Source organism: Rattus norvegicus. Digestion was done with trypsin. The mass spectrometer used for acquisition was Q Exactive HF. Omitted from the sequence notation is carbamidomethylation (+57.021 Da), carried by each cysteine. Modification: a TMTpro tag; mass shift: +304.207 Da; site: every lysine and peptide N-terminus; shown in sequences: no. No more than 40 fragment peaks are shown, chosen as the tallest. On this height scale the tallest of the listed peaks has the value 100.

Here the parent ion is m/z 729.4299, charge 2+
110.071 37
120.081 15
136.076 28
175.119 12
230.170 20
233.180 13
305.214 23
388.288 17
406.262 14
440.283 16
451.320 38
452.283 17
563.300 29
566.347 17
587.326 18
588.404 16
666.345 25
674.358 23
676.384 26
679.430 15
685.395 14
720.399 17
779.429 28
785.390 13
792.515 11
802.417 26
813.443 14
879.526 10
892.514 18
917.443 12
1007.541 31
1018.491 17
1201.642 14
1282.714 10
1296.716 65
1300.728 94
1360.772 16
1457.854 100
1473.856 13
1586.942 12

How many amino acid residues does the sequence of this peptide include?
7 residues long.

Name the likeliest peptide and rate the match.
* TMELLDK [0.99]

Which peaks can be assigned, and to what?
305.214,intact tag
406.262,b1
451.320,y1
566.347,y2
666.345,b3
679.430,y3
779.429,b4
792.515,y4
892.514,b5
1007.541,b6
1457.854,parent

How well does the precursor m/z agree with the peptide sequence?
The theoretical value, m/z 729.4301, yields a relative error of -0.3 ppm.

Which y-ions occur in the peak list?
y1, y2, y3 and y4.